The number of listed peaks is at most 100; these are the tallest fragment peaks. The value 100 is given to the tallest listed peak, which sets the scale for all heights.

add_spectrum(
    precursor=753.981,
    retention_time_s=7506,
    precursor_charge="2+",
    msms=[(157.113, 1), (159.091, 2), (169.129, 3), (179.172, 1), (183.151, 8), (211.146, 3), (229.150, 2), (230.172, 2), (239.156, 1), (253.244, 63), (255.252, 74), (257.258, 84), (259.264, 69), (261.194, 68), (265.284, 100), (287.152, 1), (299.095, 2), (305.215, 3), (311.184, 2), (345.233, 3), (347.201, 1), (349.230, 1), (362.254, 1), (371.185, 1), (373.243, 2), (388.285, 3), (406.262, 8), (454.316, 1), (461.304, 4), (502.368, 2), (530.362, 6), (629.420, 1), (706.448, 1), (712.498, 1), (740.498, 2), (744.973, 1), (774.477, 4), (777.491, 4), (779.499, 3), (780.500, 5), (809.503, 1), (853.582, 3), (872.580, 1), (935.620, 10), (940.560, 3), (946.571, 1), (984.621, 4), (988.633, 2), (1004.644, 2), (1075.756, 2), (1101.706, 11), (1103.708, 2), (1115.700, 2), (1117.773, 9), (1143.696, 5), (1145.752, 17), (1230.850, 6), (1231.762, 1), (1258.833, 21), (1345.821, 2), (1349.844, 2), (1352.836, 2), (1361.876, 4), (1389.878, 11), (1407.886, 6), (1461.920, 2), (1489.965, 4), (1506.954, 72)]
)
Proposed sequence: [TMTpro]-TPK[TMTpro]PLLMV
Reliability: 85%
Chemical formula: C58[13C]14H125N11[15N]4O16S
Share of listed intensity explained: 22%
Cleavages seen: 6 of 7
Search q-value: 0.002
Neutral mass: 1505.947 Da
Stretches of unproven order: P4-L5
Identified fragments:
1004.644: y6+
1101.706: y7+
406.262: b1+
935.620: b3+
1145.752: b5+
1258.833: b6+
1389.878: b7+
1230.850: a6+
1361.876: a7+
744.973: prec-H2O++
1506.954: prec+
305.215: cleaved tag

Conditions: Species: Cricetulus griseus. The sample: run type: fraction series; strain: CHO-K1 GS; material: cells; extract: tryptic peptides, high pH reversed-phase fraction; fraction: fraction 4. Digestion enzyme: trypsin. Instrument of acquisition: timsTOF Pro.